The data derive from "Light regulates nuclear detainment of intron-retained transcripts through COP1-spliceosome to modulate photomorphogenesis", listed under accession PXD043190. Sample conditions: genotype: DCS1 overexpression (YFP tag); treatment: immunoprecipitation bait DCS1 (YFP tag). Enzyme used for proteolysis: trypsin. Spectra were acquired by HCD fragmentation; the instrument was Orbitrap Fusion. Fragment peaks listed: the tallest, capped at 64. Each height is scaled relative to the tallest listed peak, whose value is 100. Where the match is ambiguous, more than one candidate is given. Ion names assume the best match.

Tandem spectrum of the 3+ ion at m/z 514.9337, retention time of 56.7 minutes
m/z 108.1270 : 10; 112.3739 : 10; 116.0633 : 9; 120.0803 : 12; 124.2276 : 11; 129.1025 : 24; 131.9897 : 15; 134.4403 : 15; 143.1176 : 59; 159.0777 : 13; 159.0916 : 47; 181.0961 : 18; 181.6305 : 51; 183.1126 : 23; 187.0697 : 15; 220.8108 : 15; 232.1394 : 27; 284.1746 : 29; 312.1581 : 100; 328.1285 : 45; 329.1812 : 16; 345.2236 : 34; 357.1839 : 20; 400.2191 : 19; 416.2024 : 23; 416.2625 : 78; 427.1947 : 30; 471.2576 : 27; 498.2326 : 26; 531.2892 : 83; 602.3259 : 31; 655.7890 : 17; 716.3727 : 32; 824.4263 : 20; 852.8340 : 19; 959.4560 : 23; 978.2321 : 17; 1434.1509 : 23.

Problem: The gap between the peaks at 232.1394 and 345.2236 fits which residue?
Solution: Here the gap is 113.0842, a match for leucine or isoleucine (L/I) with its residue mass of 113.0841.

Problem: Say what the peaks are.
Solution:
232.1394: y2
345.2236: y3
416.2625: y4
531.2892: y5
602.3259: y6
716.3727: y7
959.4560: y10
329.1812: b3
400.2191: b4
471.2576: b5
183.1126: b2-H2O
312.1581: b3-NH3
159.0777: internal DA-CO
187.0697: internal DA

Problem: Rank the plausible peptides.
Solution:
* LSQAALGDANADAIGR - 99%

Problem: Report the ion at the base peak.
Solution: At m/z 312.1581: b3-NH3, corresponding to the first 3 residues (LSQ), charge 1+ after loss of ammonia.

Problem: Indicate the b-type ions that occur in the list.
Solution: b3, b4 and b5.

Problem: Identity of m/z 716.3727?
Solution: m/z 716.3727, ion y7, the last 7 residues (NADAIGR), charge 1+.